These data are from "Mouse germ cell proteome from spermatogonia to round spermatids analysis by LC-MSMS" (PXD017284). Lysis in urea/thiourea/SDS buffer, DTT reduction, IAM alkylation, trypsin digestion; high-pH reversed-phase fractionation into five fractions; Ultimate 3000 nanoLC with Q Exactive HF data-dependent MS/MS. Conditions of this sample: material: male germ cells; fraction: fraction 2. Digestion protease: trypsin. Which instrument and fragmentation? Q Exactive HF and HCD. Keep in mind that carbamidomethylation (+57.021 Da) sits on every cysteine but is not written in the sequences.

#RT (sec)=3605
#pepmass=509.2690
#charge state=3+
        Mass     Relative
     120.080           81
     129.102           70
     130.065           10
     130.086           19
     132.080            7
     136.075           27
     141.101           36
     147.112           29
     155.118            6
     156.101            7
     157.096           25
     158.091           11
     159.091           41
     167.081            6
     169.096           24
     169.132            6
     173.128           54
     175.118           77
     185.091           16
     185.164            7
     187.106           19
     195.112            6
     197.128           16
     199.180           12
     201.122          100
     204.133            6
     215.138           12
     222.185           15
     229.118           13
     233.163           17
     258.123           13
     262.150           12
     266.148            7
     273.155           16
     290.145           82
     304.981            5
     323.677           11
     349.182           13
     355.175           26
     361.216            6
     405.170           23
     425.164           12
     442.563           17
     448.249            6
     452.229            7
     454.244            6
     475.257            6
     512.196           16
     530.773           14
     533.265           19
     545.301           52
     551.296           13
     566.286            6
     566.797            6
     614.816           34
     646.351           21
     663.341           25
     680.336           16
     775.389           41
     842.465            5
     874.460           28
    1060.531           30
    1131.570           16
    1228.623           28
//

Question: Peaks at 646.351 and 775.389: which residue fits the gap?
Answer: The residue matching the gap of 129.038 is glutamate (E), residue mass 129.043.

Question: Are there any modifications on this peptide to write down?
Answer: No, nothing to report.

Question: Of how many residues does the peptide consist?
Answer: The peptide is 13 residues long.

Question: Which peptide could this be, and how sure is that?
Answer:
1) ISPPAWVELKDDR	secure, 99%

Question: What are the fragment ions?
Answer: internal-PA-CO at 141.101, internal-SP-CO at 157.096, y1-NH3 at 158.091, imm(W) at 159.091, internal-SP-H2O at 167.081, internal-PA at 169.096, a2 at 173.128, y1 at 175.118, internal-SP at 185.091, internal-PP at 195.112, b2 at 201.122, internal-VE at 229.118, internal-AW at 258.123, internal-PPA at 266.148, y2 at 290.145, y5^2 at 323.677, internal-PAW at 355.175, y3 at 405.170, y11^3 at 442.563, b5-H2O at 448.249, internal-PPAW at 452.229, internal-PAWV at 454.244, y8^2 at 530.773, y4 at 533.265, internal-PPAWV at 551.296, y9^2 at 566.286, y10^2 at 614.816, y5 at 646.351, y11^2 at 663.341, internal-PPAWVE at 680.336, y6 at 775.389, y7 at 874.460, y8 at 1060.531, y9 at 1131.570, y10 at 1228.623